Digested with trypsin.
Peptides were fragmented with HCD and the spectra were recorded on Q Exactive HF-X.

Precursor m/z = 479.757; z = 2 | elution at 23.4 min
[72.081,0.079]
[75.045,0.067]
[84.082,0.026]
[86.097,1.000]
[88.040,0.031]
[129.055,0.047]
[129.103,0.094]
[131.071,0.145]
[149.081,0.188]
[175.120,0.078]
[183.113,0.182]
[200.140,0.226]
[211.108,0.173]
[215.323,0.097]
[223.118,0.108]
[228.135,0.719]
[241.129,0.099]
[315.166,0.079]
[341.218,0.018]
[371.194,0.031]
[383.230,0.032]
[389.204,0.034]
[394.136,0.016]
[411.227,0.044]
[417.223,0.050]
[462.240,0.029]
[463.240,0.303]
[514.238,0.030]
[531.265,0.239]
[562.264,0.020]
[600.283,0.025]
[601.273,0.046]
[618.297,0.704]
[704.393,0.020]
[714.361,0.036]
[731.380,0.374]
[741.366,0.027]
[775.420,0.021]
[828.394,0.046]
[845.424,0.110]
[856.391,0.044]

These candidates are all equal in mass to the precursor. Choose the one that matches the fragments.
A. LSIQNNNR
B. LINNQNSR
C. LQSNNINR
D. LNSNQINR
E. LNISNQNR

E = LNISNQNR.

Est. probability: 99%
Interpreted peaks: imm(L/I) (86.097), y1 (175.120), a2 (200.140), b2-NH3 (211.108), b2 (228.135), internal-NIS (315.166), b3 (341.218), b4-NH3 (411.227), y3 (417.223), y4-NH3 (514.238), y4 (531.265), y5-H2O (600.283), y5-NH3 (601.273), y5 (618.297), y6-NH3 (714.361), y6 (731.380), y7-NH3 (828.394), y7 (845.424)